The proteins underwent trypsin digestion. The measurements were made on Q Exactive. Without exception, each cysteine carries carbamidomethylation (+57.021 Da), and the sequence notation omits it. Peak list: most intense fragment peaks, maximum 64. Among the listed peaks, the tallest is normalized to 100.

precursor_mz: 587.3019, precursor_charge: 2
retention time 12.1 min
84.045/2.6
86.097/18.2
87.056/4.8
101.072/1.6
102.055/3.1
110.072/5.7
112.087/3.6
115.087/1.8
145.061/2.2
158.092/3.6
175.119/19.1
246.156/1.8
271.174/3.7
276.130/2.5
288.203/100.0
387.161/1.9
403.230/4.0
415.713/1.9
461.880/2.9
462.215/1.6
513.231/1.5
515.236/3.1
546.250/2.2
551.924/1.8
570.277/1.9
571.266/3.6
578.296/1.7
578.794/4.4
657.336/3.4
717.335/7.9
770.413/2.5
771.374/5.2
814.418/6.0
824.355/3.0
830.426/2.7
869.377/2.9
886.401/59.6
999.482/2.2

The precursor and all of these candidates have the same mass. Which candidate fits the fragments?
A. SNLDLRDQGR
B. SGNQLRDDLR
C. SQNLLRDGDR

B; SGNQLRDDLR. Matching b and y ions: 3 for A, 8 for B and 2 for C.

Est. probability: 99%
Peak labels: 84.045 -> imm. Q-NH3 | 86.097 -> imm. L/I | 87.056 -> imm. N | 101.072 -> imm. Q | 112.087 -> imm. R-NH3 | 145.061 -> b2 | 158.092 -> y1-NH3 | 175.119 -> y1 | 271.174 -> y2-NH3 | 288.203 -> y2 | 387.161 -> b4 | 403.230 -> y3 | 578.296 -> precursor-H2O(2+) | 578.794 -> precursor-NH3(2+) | 657.336 -> y5-NH3 | 770.413 -> y6-NH3 | 771.374 -> b7 | 869.377 -> b8-NH3 | 886.401 -> b8 | 999.482 -> b9